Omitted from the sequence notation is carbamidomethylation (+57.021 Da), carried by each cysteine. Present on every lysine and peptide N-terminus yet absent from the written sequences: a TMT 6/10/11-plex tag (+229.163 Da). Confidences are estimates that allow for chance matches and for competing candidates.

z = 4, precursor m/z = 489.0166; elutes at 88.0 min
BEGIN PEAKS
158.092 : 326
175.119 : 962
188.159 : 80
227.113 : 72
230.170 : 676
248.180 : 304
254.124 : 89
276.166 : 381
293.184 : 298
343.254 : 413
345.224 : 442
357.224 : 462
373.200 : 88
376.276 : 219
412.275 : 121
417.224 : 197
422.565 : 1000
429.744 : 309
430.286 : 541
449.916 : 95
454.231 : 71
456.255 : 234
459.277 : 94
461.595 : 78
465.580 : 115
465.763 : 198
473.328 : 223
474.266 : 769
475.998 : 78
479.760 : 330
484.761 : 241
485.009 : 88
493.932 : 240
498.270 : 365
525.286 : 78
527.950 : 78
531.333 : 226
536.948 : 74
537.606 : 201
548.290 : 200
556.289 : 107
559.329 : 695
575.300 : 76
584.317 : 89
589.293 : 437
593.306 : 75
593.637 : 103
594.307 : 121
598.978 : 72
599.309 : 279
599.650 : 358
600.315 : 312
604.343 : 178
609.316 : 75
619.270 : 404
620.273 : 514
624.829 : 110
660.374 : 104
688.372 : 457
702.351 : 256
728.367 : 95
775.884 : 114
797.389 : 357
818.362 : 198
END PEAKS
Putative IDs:
  LSEENRHLRDEGLR	very high
PTMs: only the fixed ones
Theoretical neutral mass: 1952.0391 Da
Precursor mass error: -0.9 ppm
Explained intensity: 61%
From protein: Vesicle-associated membrane protein-associated protein A (VAPA, Q9P0L0)
Neutral mass: 1952.037 Da
Order taken from the database: N5-R6, G12-L13
Fragment ions:
BEGIN PEAKS
158.092 : 326 y1-NH3
175.119 : 962 y1
188.159 : 80 ?
227.113 : 72 ?
230.170 : 676 intact tag
248.180 : 304 ?
254.124 : 89 ?
276.166 : 381 ?
293.184 : 298 ?
343.254 : 413 b1
345.224 : 442 y3
357.224 : 462 ?
373.200 : 88 y6^2+
376.276 : 219 ?
412.275 : 121 b2-H2O
417.224 : 197 ?
422.565 : 1000 y10^3+
429.744 : 309 y7^2+
430.286 : 541 b2
449.916 : 95 ?
454.231 : 71 ?
456.255 : 234 y4-H2O
459.277 : 94 ?
461.595 : 78 ?
465.580 : 115 y11^3+
465.763 : 198 ?
473.328 : 223 ?
474.266 : 769 y4
475.998 : 78 ?
479.760 : 330 b6^2+
484.761 : 241 precursor-NH3^4+
485.009 : 88 precursor-NH3^4+ 13C
493.932 : 240 b10^3+
498.270 : 365 y8^2+
525.286 : 78 ?
527.950 : 78 ?
531.333 : 226 a3
536.948 : 74 b11^3+
537.606 : 201 y13^3+
548.290 : 200 b7^2+
556.289 : 107 ?
559.329 : 695 b3
575.300 : 76 ?
584.317 : 89 ?
589.293 : 437 y5
593.306 : 75 ?
593.637 : 103 ?
594.307 : 121 ?
598.978 : 72 ?
599.309 : 279 ?
599.650 : 358 ?
600.315 : 312 ?
604.343 : 178 ?
609.316 : 75 ?
619.270 : 404 ?
620.273 : 514 ?
624.829 : 110 y10-NH3^2+
660.374 : 104 a4
688.372 : 457 b4
702.351 : 256 ?
728.367 : 95 y6-NH3
775.884 : 114 ?
797.389 : 357 y13-NH3^2+
818.362 : 198 ?
END PEAKS

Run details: Origin (species): Homo sapiens. Sample conditions: material: lung tissue; clinical group: never-smoker lung adenocarcinoma without EGFR or ALK alteration; extract: tryptic peptides, high-pH reversed-phase fraction, global proteome; fraction: 22. Enzymatic digestion was performed using trypsin. Which instrument and fragmentation? Q Exactive and HCD.